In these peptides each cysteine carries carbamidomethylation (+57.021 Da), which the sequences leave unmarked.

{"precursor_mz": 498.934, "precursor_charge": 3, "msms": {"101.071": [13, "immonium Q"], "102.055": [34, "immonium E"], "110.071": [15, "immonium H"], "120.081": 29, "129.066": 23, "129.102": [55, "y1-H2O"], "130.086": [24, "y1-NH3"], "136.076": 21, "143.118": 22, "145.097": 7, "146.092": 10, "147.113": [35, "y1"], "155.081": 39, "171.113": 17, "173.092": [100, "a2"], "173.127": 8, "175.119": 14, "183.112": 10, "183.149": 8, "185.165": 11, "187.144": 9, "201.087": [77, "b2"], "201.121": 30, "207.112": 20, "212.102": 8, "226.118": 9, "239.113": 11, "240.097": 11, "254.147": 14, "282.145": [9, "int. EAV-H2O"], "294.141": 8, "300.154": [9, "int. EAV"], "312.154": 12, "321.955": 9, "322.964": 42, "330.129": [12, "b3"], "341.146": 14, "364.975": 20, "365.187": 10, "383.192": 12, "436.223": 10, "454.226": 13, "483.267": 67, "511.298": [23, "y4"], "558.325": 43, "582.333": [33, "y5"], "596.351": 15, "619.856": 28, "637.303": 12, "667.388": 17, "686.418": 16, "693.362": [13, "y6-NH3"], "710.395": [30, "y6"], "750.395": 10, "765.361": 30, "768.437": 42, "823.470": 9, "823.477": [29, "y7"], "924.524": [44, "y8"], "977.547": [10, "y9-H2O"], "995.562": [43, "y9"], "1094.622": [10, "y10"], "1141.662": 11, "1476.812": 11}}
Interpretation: AEEAVATLQAHQVK (99%)
Modified residues: none | Bonds covered: 10 of 13 | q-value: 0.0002 | Neutral mass: 1493.780 Da | Order taken from the database: A1-E2, H11-V13

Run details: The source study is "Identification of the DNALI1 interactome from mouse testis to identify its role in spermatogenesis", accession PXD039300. The sample originates from Mus musculus. The digestion used trypsin. Fragment peaks have been charge-reduced to 1+ wherever their charge could be determined.